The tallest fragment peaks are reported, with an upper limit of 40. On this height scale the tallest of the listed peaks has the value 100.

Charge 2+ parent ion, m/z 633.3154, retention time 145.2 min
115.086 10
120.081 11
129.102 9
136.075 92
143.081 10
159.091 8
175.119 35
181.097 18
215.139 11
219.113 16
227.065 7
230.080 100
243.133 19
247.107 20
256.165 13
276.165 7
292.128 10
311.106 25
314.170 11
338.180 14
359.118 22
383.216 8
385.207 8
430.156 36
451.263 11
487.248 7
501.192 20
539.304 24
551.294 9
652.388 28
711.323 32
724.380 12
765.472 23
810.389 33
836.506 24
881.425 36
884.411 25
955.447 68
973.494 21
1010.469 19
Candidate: AAIEAVC(cam)FQTR 0.90
Elemental formula: C54H88N16O17S
Precursor mass error: -5.7 ppm
Cleavages seen: 8 of 10
Source protein: Probable glycerol kinase (TRIADDRAFT_20207, B3RIG4)
What each peak is:
- 175.119: y(1)
- 276.165: y(2)
- 551.294: y(4)
- 711.323: y(5)
- 810.389: y(6)
- 881.425: y(7)
- 1010.469: y(8)
- 143.081: b(2)
- 256.165: b(3)
- 385.207: b(4)
- 115.086: a(2)
- 314.170: internal AIE
- 120.081: immonium F
Likely also present: YM(ox)AC(cam)C(cam)LLYR (2+, m/z 633.28): b(2) 311.106, y(2) 338.180, y(3) 451.263, y(5) 724.380, y(6) 884.411, y(7) 955.447

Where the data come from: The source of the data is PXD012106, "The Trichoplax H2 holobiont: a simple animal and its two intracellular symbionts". Sample organism: Trichoplax sp. H2. Peptides were generated by digestion with trypsin. Setup: Q Exactive, HCD.